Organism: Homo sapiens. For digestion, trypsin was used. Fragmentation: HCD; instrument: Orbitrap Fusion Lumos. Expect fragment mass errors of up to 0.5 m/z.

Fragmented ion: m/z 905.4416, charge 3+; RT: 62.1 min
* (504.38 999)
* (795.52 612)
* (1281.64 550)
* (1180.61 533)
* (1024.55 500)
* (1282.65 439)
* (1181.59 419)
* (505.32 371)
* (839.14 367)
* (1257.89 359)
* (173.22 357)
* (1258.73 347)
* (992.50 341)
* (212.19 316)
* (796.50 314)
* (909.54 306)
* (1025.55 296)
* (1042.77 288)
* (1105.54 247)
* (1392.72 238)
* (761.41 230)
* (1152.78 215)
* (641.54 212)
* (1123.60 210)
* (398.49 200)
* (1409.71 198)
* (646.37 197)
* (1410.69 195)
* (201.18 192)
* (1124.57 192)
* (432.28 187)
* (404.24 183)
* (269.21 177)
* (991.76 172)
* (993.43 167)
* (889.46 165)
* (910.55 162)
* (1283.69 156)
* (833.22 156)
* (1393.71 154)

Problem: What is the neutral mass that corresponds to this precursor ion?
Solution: 2713.303 Da, the result of (m/z minus 1.00728) times 3.

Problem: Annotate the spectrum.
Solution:
504.38	y4
795.52	y7 +PGH
398.49	y7++
909.54	y8 +N
1024.55	y9 +D
1123.60	y10 +V
1180.61	y11 +G
1281.64	y12 +T
1409.71	y13 +Q
991.76	y18++
1257.89	y23++
839.14	y23+++
201.18	b2 +VT
1392.72	y13-NH3
173.22	a2
641.54	y12++ or y5
1105.54	y10-H2O or b21++
505.32	y4 isotope
910.55	y8 isotope
1025.55	y9 isotope
1181.59	y11 isotope
1282.65	y12 isotope
1393.71	y13-NH3 isotope
1410.69	y13 isotope

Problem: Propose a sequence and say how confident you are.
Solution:
1. VTPNGYTLDQCIQTGVDNPGHPFIK 0.99

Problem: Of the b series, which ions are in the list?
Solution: b2.